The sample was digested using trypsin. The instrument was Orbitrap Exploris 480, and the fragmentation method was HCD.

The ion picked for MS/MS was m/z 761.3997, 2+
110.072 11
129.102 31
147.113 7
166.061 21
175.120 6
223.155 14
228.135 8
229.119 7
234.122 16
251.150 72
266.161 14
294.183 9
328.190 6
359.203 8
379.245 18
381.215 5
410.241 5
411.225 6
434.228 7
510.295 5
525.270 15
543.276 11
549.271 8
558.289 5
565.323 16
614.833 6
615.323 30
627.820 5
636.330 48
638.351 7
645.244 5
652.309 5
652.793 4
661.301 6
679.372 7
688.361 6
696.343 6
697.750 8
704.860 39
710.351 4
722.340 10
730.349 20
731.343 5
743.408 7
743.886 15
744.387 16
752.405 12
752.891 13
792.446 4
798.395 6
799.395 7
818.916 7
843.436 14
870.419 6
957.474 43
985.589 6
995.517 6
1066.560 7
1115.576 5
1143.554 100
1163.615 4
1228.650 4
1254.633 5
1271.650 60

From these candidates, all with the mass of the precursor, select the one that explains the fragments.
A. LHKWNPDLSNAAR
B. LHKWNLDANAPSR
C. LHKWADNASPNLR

Option B, LHKWNLDANAPSR. The matched b and y ions number 11 for A, 15 for B and 9 for C.

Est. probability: 0.99
Ion assignments: 175.120 y1, 359.203 y3, 615.323 y6, 730.349 y7, 843.436 y8, 957.474 y9, 1143.554 y10, 1271.650 y11, 636.330 y11^2+, 704.860 y12^2+, 251.150 b2, 379.245 b3, 565.323 b4, 679.372 b5, 792.446 b6, 1254.633 y11-NH3, 627.820 y11-NH3^2+, 696.343 y12-NH3^2+, 223.155 a2, 752.891 precursor-NH3^2+, 228.135 NL internal, 229.119 LD internal, 266.161 HK internal, 110.072 Imm-H